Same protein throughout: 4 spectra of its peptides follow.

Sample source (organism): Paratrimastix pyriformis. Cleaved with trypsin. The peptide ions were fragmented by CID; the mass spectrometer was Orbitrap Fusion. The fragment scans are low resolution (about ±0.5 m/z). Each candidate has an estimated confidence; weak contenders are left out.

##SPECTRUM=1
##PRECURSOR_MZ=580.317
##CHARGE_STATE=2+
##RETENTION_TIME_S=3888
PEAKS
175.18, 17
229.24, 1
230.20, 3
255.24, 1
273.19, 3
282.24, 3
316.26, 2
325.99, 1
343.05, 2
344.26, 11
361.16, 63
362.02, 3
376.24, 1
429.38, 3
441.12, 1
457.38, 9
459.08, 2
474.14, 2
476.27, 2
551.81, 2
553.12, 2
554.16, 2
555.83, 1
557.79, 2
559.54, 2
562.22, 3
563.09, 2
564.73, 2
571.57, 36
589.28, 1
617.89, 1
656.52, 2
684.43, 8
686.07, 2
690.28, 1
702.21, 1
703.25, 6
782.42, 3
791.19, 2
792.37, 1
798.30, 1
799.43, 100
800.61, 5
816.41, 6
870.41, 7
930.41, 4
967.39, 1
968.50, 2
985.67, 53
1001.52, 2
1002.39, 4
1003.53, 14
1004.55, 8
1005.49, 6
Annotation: y1 +R at 175.18 | y3 +AD at 361.16 | y4 +D at 476.27 | y6 +NL at 703.25 | y7 +I at 816.41 | b1 +[TMT6plex]-N at 344.26 | b2 +I at 457.38 | b4 +NL at 684.43 | b5 +D at 799.43 | b6 +A at 870.41 | b7 +D at 985.67 | y2-NH3 at 273.19 | b5-NH3 at 782.42 | b7-NH3 at 968.50 | a2 at 429.38 | a4 at 656.52 | parent-H2O 2+ at 571.57 | y3 iso1 at 362.02 | b5 iso1 at 800.61
Candidates, best first:
1) [TMT6plex]-NINLDADR - 99%

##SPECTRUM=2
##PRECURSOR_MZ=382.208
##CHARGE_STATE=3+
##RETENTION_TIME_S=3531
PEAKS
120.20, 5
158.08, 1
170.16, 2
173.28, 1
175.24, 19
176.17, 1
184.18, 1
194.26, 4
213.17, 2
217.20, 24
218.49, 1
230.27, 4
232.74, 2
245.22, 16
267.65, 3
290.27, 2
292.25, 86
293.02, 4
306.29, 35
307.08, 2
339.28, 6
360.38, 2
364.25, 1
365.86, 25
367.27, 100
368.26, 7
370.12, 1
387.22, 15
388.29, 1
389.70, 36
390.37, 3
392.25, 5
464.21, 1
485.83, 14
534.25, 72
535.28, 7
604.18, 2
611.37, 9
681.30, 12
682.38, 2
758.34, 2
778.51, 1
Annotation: y1 +R at 175.24 | y3 +PD at 387.22 | y3 2+ at 194.26 | y4 +F at 534.25 | y4 2+ at 267.65 | y5 +F at 681.30 | y6 2+ +P at 389.70 | b1 +[TMT6plex]-H at 367.27 | b2 2+ +P at 232.74 | b3 +F at 611.37 | b3 2+ at 306.29 | b4 +F at 758.34 | b6 2+ +PD at 485.83 | a1 at 339.28 | imm. F at 120.20 | b1 iso1 at 368.26 | y3 iso1 at 388.29 | y4 iso1 at 535.28 | y5 iso1 at 682.38
Candidates, best first:
1) [TMT6plex]-HPFFPDR - 99%

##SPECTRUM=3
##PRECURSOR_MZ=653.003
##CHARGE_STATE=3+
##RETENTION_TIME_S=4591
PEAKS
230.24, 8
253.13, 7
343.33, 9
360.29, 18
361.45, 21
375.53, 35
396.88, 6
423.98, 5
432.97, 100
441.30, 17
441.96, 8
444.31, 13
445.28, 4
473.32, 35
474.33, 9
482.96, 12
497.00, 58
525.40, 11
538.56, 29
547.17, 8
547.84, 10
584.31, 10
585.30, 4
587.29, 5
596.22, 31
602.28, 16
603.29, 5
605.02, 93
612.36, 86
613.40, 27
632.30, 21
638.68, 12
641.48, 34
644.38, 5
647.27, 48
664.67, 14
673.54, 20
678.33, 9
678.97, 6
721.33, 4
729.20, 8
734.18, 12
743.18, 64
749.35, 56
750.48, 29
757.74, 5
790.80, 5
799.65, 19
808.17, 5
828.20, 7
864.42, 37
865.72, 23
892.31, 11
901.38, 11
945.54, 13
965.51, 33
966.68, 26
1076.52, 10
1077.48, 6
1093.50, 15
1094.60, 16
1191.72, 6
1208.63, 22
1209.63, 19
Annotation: y3 +GQR at 360.29 | y4 +I at 473.32 | y5 +E at 602.28 | y6 +F at 749.35 | y7 +D at 864.42 | y8 +T at 965.51 | y11 2+ +HDQ at 673.54 | y14 2+ +TPA at 808.17 | b1 +[TMT6plex]-I at 343.33 | b2 +T at 444.31 | b4 +PA at 612.36 | b7 2+ +HDQ at 497.00 | b10 2+ +TDF at 678.33 | b11 2+ +E at 743.18 | b12 2+ +I at 799.65 | b13 2+ +G at 828.20 | b14 2+ +Q at 892.31 | y5-H2O at 584.31 | b5 2+ or y6 2+ at 375.53 | y7 2+ or b6 2+ at 432.97 | y9 2+ or b8 2+ at 547.17 | y10 2+ or b9 2+ at 605.02 | y9-NH3 or b8-NH3 at 1076.52 | y9 or b8 at 1093.50 | b9 or y10 at 1208.63 | parent-H2O 3+ at 647.27 | b2 iso1 at 445.28 | y4 iso1 at 474.33 | y5 iso1 at 603.29 | b4 iso1 at 613.40 | y6 iso1 at 750.48 | y8 iso1 at 966.68
Candidates, best first:
1) [TMT6plex]-ITPAHDQTDFEIGQR - 99%

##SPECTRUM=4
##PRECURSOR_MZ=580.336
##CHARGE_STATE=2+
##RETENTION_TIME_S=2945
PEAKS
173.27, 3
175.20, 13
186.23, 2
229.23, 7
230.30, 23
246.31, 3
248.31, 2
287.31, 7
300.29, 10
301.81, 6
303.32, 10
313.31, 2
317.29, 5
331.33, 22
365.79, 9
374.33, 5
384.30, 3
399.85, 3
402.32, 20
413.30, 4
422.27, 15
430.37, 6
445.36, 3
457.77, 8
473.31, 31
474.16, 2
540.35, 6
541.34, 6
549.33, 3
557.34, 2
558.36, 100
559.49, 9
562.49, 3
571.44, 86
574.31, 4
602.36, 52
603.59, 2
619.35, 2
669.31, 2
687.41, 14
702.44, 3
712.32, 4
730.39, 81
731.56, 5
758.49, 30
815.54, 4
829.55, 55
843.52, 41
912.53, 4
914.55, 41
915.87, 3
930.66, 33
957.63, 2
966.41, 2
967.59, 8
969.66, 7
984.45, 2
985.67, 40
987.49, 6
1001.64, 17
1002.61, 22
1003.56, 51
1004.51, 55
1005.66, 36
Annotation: y1 +R at 175.20 | y2 +A at 246.31 | y3 +A at 317.29 | y4 +I at 430.37 | y5 +Q at 558.36 | y6 +E at 687.41 | y7 +A at 758.49 | y8 +A at 829.55 | b1 +[TMT6plex]-T at 331.33 | b2 +A at 402.32 | b3 +A at 473.31 | b4 +E at 602.36 | b5 +Q at 730.39 | b6 +I at 843.52 | b7 +A at 914.55 | b8 +A at 985.67 | y2-NH3 at 229.23 | y3-NH3 at 300.29 | y4-NH3 at 413.30 | y5-H2O at 540.35 | y6-H2O at 669.31 | b2-H2O at 384.30 | b8-H2O at 967.59 | a1 at 303.32 | a2 at 374.33 | a3 at 445.36 | a5 at 702.44 | a6 at 815.54 | a8 at 957.63 | parent-H2O 2+ at 571.44 | b3 iso1 at 474.16 | y5 iso1 at 559.49 | b5 iso1 at 731.56
Candidates, best first:
1) [TMT6plex]-TAAEQIAAR - 99%

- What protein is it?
  valine--tRNA ligase (PAPYR_5117, A0ABQ8UM49).

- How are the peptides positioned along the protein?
  HPFFPDR (290-296), ITPAHDQTDFEIGQR (317-331), NINLDADR (696-703), TAAEQIAAR (1085-1093).

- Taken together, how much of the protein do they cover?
  Covered residues: 39/1315 (3%).